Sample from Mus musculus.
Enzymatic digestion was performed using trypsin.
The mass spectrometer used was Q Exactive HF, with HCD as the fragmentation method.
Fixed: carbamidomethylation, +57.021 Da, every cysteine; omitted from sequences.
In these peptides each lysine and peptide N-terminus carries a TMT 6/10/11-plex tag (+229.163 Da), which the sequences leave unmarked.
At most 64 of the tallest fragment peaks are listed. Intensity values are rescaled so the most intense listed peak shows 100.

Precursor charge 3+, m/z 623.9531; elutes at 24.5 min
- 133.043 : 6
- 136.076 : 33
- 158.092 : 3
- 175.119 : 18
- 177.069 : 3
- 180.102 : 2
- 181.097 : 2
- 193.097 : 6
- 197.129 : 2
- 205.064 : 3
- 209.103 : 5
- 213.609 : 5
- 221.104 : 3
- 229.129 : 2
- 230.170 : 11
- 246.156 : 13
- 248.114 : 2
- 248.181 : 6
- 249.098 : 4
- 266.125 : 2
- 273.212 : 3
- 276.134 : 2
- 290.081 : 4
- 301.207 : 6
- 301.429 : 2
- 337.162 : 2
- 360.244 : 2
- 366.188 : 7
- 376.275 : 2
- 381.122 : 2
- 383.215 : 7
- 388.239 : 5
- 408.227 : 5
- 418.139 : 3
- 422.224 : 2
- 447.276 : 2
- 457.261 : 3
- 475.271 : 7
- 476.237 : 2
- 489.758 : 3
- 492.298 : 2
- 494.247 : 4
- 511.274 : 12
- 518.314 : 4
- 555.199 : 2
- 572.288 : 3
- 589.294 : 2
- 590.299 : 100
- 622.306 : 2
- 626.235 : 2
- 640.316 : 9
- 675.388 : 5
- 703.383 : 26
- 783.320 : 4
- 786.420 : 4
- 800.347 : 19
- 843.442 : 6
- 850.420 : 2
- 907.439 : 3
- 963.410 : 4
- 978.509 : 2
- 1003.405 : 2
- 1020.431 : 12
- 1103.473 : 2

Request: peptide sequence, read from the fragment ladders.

Given a precursor m/z of 623.9531 and a charge of 3+, the neutral mass equals 1868.837 Da.

Take water plus a proton (19.018) as the start and read the y series from the C-terminus:
y1 175.119: +156.101 = R
y2 246.156: +71.037 = A
y3 383.215: +137.059 = H
y4 511.274: +128.059 = Q
y5 640.316: +129.042 = E
y6 800.347: +160.031 = C(+57.02)
y7 963.410: +163.063 = Y
y8 1020.431: +57.021 = G
The last y ion falls 849.41 short of MH+, which corresponds to an open gap

We read the b series from the N-terminus, starting from a proton (1.007):
b1 301.207: +300.200 = A with the terminal +229.16
b2 388.239: +87.032 = S
b3 475.271: +87.032 = S
b4 590.299: +115.028 = D
b5 703.383: +113.084 = L/I
b6 850.420: +147.037 = M(+15.99)
b7 907.439: +57.019 = G

For the matched peptide, ASSDLM[Oxidation]GYCEQHAR, the calculated mass is 1868.835 Da. The mass differences alone cannot distinguish L from I.

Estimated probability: 0.99
Ion assignments:
ion	m/z
C(cam) immonium	133.043
Y immonium	136.076
y1-NH3	158.092
y1	175.119
int. M[Oxidation]G-CO	177.069
int. M[Oxidation]G	205.064
int. HA	209.103
y2-NH3	229.129
cleaved tag	230.170
y2	246.156
int. QH	266.125
a1	273.212
int. CE	290.081
b1	301.207
int. QHA	337.162
a2	360.244
y3-NH3	366.188
int. GYC	381.122
y3	383.215
b2	388.239
int. CEQ	418.139
a3	447.276
b3-H2O	457.261
b3	475.271
y4-NH3	494.247
y4	511.274
int. CEQH	555.199
b4-H2O	572.288
b4	590.299
y5-H2O	622.306
y5	640.316
a5	675.388
b5	703.383
y6-NH3	783.320
b6-CH4SO	786.420
y6	800.347
b7-CH4SO	843.442
b6	850.420
b7	907.439
y7	963.410
y8-NH3	1003.405
y8	1020.431
y9-CH4SO	1103.473